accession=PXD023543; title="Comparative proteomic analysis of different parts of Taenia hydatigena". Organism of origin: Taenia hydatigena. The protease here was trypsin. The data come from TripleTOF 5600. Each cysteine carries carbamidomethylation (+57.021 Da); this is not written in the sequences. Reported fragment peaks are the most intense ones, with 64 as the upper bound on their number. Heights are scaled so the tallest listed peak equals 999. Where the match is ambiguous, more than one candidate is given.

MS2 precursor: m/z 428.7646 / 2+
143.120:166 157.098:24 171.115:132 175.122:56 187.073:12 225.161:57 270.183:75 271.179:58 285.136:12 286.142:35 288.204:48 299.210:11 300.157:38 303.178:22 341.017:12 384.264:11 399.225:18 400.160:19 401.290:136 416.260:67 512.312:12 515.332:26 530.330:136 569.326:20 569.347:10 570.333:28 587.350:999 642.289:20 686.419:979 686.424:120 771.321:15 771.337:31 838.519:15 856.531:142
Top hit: GLVGEIIR
Conf.: 0.99
Mods: none
Elemental formula: C38H69N11O11
Theoretical neutral mass: 855.5178 Da
Explained intensity: 88%
Observed mass: 855.515 Da
Order taken from the database: G1-L2
Annotation:
- 175.122: y1
- 288.204: y2
- 401.290: y3
- 530.330: y4
- 587.350: y5
- 686.419: y6
- 171.115: b2
- 270.183: b3
- 569.326: b6
- 271.179: y2-NH3
- 384.264: y3-NH3
- 512.312: y4-H2O
- 569.347: y5-H2O
- 570.333: y5-NH3
- 143.120: a2
- 856.531: precursor
- 157.098: VG internal
- 187.073: GE internal
- 286.142: VGE internal
- 300.157: GEI internal
- 399.225: LVGE internal